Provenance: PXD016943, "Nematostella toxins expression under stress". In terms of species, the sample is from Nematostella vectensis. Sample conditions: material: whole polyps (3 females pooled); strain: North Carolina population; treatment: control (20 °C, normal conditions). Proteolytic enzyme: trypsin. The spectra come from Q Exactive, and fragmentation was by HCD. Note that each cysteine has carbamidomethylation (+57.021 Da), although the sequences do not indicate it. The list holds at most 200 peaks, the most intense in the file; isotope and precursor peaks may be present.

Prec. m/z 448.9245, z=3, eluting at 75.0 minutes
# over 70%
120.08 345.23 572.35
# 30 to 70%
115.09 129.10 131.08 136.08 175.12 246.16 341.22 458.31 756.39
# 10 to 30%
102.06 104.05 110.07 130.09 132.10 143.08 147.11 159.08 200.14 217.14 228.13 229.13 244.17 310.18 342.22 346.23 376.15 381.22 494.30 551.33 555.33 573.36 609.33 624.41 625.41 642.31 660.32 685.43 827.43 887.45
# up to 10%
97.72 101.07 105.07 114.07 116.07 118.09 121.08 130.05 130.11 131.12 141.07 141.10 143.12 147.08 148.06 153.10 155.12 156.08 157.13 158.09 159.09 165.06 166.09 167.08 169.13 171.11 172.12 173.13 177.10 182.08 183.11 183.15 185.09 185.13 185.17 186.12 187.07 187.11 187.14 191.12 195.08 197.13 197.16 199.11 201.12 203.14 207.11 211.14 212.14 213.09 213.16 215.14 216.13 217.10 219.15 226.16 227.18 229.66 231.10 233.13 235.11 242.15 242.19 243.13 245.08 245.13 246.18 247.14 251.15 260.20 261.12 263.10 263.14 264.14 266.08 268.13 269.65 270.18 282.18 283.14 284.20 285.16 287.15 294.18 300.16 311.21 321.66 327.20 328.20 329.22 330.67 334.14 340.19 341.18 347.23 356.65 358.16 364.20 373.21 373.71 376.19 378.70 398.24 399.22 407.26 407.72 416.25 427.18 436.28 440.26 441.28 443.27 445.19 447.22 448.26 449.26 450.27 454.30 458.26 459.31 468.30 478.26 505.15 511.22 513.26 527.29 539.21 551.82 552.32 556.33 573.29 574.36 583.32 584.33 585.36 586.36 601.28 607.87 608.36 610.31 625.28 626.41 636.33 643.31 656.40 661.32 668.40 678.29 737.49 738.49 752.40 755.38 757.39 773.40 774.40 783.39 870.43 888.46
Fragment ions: 175.12 -> y1 +R, 246.16 -> y2 +A, 345.23 -> y3 +V, 458.31 -> y4 +I, 229.66 -> y4++, 572.35 -> y5 +N, 685.43 -> y6 +L, 216.13 -> b2 +SK, 329.22 -> b3 +L, 458.26 -> b4 +E, 573.29 -> b5 +D, 287.15 -> b5++, 660.32 -> b6 +S, 330.67 -> b6++, 773.40 -> b7 +L, 887.45 -> b8 +N, 158.09 -> y1-NH3, 229.13 -> y2-NH3, 328.20 -> y3-NH3, 441.28 -> y4-NH3, 555.33 -> y5-NH3, 668.40 -> y6-NH3, 199.11 -> b2-NH3, 311.21 -> b3-H2O, 440.26 -> b4-H2O, 642.31 -> b6-H2O, 321.66 -> b6-H2O++, 870.43 -> b8-NH3, 284.20 -> internal IVA, 327.20 -> internal NIV, 358.16 -> internal LED, 398.24 -> internal NIVA, 445.19 -> internal LEDS, 102.06 -> imm(E), 346.23 -> y3 13C, 347.23 -> y3 13C2, 459.31 -> y4 13C, 643.31 -> b6-H2O 13C, 661.32 -> b6 13C, 774.40 -> b7 13C, 888.46 -> b8 13C
Assignment: SKLEDSLNIVAR
Confidence: 99%
Runners-up: nothing close
Formula: C57H101N17O20 | Precursor error: +8.0 ppm | Share of listed intensity explained: 33% | Backbone bonds with an ion: 10 of 11 | Protein match: CEP250 coiled coil domain-containing protein (NEMVEDRAFT_v1g165346, A7S1K9) | Protein positions: 525-536 | Taxon: Nematostella vectensis | Observed mass: 1343.752 Da
Probably mixed in: SALGLLPPK [z=2] - 147.11 -> y1, 159.08 -> b2, 244.17 -> y2, 341.22 -> y3, 454.30 -> y4, 624.41 -> y6, 737.49 -> y7